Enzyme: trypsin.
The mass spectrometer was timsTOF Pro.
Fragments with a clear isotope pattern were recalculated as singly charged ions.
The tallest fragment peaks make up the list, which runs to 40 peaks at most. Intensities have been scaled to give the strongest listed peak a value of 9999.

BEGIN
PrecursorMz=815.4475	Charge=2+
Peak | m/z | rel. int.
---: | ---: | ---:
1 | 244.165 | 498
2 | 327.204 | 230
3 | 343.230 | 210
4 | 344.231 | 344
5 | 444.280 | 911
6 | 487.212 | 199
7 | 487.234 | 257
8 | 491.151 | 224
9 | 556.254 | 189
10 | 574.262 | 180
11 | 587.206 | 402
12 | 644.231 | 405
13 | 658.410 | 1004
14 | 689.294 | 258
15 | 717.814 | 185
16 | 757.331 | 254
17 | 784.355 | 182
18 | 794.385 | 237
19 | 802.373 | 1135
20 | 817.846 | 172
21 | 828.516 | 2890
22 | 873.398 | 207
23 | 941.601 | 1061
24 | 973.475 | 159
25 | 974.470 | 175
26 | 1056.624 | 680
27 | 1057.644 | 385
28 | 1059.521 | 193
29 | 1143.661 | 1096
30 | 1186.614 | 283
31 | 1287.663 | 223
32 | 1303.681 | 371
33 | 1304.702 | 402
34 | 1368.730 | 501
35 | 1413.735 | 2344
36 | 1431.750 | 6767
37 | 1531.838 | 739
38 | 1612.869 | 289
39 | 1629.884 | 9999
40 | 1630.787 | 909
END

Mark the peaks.
244.165 y2+
343.230 y3+
444.280 y4+
658.410 y5+
828.516 y7+
941.601 y8+
1056.624 y9+
1143.661 y10+
1303.681 y11+
1431.750 y12+
327.204 b3+
487.234 b4+
574.262 b5+
689.294 b6+
802.373 b7+
1186.614 b10+
1287.663 b11+
1413.735 y12-H2O+
556.254 b5-H2O+
784.355 b7-H2O+
1368.730 b12-H2O+
1629.884 precursor+
491.151 QC(+57.02)SD internal

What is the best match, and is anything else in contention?
VVQC(+57.02)SDLGLK(+86.04)TVPK [0.90]

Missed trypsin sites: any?
No missed sites.